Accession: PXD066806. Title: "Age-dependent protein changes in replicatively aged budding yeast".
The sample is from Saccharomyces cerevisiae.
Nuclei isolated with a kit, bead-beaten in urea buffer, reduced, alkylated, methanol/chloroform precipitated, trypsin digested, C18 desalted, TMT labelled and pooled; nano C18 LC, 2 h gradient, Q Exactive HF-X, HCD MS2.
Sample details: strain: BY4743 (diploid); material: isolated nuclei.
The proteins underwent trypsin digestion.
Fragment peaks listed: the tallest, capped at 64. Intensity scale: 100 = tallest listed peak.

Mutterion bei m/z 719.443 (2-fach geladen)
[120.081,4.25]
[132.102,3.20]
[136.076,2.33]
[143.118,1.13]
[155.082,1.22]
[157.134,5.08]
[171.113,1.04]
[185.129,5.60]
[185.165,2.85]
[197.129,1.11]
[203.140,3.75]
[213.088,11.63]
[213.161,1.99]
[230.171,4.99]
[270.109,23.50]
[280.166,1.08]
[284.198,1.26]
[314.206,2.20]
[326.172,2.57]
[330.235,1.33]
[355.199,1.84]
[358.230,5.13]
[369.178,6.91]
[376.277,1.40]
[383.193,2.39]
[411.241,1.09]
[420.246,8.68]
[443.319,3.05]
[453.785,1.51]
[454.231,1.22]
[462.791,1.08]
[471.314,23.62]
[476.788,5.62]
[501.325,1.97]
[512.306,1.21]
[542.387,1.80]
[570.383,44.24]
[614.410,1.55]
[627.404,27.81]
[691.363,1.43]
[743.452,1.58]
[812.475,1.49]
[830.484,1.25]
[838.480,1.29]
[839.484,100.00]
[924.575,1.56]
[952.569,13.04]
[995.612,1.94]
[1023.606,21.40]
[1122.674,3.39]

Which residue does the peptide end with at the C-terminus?
Leucine or isoleucine [L/I].

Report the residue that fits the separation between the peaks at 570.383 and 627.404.
The spacing of 57.021 matches glycine (G), whose residue mass is 57.021.

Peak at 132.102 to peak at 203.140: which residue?
The gap is 71.038, which matches alanine (A), residue mass 71.037.

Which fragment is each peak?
{"y1 +L": 132.102, "y2 +A": 203.140, "b2 +[+229.1629]-GA": 358.230, "b3 +I": 471.314, "b4 +V": 570.383, "b5 +G": 627.404, "b7 +PD": 839.484, "b8 +L": 952.569, "b9 +A": 1023.606, "b10 +V": 1122.674, "y2-H2O": 185.129, "a2": 330.235, "a3": 443.319, "a4": 542.387, "a8": 924.575, "a9": 995.612, "int(AV-CO)": 143.118, "int(GP)": 155.082, "int(AV)": 171.113, "int(IV-CO)": 185.165, "int(PD)": 213.088, "int(IV)": 213.161, "int(GPD)": 270.109, "int(AIV)": 284.198, "int(PDL)": 326.172, "int(VGPD)": 369.178, "int(GPDL)": 383.193, "tag ion": 230.171}

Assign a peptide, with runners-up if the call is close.
1) [+229.1629]-GAIVGPDLAVLAL (confidence 99%)

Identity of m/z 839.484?
At m/z 839.484: b7, corresponding to the first 7 residues (GAIVGPD), charge 1+.

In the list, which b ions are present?
b2, b3, b4, b5, b7, b8, b9 and b10.

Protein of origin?
Small ribosomal subunit protein eS6A (RPS6A, P0CX37), residues 99 to 111.